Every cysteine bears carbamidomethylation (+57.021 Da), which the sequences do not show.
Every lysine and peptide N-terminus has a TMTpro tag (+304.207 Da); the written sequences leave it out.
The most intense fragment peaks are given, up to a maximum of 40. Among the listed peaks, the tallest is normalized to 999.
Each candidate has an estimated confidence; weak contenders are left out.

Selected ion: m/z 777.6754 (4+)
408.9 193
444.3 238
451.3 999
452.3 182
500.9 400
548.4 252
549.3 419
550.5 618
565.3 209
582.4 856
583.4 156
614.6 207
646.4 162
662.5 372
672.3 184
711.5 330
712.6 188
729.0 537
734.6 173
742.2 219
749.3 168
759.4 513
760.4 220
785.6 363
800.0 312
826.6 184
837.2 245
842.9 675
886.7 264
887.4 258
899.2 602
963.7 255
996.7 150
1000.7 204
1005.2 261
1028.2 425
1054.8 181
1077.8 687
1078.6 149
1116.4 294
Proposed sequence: VNINAALVEDIINLEEVNEEMK, probability 0.90
PTMs: only the fixed ones
Theoretical neutral mass: 3106.6717 Da
Error: +0.3 ppm
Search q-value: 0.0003
Neutral mass: 3106.672 Da
Order not shown by the fragments: V1-A5, E9-I11, N18-E19
Peak annotations:
mz,ion
451.3,y1
582.4,y2
711.5,y3
826.6,y11^2
1005.2,y14^2
1054.8,y15^2
408.9,b5^2
887.4,b6
1000.7,b7
729.0,b11^2
785.6,b12^2
842.9,b13^2
899.2,b14^2
963.7,b15^2
1028.2,b16^2
1077.8,b17^2
565.3,y2-NH3
452.3,y1 iso1
583.4,y2 iso1
712.6,y3 iso1

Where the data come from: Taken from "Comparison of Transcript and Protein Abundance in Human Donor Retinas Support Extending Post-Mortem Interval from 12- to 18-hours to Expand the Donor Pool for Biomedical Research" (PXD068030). The sample comes from Homo sapiens. Digestion enzyme: trypsin. The measurements used Orbitrap Eclipse as the mass spectrometer and CID for fragmentation. Fragment masses are of low resolution, good to about 0.5 m/z.